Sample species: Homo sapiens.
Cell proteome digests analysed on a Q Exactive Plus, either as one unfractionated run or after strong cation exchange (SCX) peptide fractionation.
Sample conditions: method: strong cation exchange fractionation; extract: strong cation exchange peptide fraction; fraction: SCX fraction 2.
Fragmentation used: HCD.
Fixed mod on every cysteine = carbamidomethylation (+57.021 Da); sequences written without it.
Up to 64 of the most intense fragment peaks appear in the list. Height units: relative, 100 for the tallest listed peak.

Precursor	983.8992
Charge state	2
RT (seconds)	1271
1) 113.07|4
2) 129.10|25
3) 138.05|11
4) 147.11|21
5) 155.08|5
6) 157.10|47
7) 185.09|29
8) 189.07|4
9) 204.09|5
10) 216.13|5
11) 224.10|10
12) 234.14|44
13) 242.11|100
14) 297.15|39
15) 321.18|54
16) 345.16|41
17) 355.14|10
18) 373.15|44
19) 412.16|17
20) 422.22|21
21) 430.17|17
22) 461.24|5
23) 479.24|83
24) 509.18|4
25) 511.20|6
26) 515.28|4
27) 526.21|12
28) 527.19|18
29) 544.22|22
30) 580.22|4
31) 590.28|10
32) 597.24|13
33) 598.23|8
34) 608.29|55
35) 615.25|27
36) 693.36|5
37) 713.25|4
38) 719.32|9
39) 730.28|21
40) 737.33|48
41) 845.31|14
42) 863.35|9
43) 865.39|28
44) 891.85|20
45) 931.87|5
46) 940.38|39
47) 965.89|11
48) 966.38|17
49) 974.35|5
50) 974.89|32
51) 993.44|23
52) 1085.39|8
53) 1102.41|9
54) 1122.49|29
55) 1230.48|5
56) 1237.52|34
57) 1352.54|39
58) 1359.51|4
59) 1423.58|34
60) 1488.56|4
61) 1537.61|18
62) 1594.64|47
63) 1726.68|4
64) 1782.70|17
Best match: SPGMGNADDEQQEEGTSSK
Est. probability: 0.99
Calculated monoisotopic mass: 1965.7858 Da; Matched intensity: 91%; Bond coverage: 18 of 18; Protein match: General transcription factor 3C polypeptide 4 (GTF3C4, Q9UKN8); Protein's organism: Homo sapiens
Fragment annotation:
| m/z | ion |
|---|---|
| 129.10 | y1-H2O |
| 147.11 | y1 |
| 155.08 | int. PG |
| 157.10 | a2 |
| 185.09 | b2 |
| 189.07 | int. GM |
| 216.13 | y2-H2O |
| 224.10 | b3-H2O |
| 234.14 | y2 |
| 242.11 | b3 |
| 321.18 | y3 |
| 345.16 | a4 |
| 355.14 | b4-H2O |
| 373.15 | b4 |
| 412.16 | b5-H2O |
| 422.22 | y4 |
| 430.17 | b5 |
| 461.24 | y5-H2O |
| 479.24 | y5 |
| 526.21 | b6-H2O |
| 527.19 | b6-NH3 |
| 544.22 | b6 |
| 590.28 | y6-H2O |
| 597.24 | b7-H2O |
| 598.23 | b7-NH3 |
| 608.29 | y6 |
| 615.25 | b7 |
| 713.25 | b8-NH3 |
| 719.32 | y7-H2O |
| 730.28 | b8 |
| 737.33 | y7 |
| 845.31 | b9 |
| 863.35 | y16^2+ |
| 865.39 | y8 |
| 891.85 | y17^2+ |
| 931.87 | y18-NH3^2+ |
| 940.38 | y18^2+ |
| 974.35 | b10 |
| 974.89 | precursor-H2O^2+ |
| 993.44 | y9 |
| 1102.41 | b11 |
| 1122.49 | y10 |
| 1237.52 | y11 |
| 1352.54 | y12 |
| 1359.51 | b13 |
| 1423.58 | y13 |
| 1488.56 | b14 |
| 1537.61 | y14 |
| 1594.64 | y15 |
| 1782.70 | y17 |